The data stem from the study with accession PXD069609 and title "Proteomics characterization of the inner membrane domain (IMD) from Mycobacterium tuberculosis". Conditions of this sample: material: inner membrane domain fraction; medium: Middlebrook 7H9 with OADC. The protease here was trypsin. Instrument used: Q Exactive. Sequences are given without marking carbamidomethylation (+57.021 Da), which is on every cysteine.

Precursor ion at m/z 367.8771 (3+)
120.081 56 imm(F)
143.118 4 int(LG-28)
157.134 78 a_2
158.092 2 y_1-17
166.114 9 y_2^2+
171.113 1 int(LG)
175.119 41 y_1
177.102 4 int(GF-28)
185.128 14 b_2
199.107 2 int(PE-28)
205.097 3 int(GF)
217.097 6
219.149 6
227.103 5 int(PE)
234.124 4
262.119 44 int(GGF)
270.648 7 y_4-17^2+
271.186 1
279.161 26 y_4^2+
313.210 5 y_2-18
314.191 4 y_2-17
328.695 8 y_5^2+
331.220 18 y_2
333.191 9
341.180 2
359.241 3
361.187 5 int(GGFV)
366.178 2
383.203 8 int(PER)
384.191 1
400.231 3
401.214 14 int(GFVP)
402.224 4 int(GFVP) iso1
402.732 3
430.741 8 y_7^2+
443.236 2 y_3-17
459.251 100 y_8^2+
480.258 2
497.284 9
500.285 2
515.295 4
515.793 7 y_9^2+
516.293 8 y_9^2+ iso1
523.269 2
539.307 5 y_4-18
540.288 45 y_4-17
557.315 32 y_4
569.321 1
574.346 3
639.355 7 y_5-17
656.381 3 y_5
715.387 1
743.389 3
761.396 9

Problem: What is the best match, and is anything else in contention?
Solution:
1) ALGGFVPERR | 99%

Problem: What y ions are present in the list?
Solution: y1, y2, y4, y5, y7, y8 and y9.

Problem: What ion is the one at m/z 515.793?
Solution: The peak at m/z 515.793 is y_9^2+: the last 9 residues (LGGFVPERR), charge 2+.

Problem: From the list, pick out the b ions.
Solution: b2.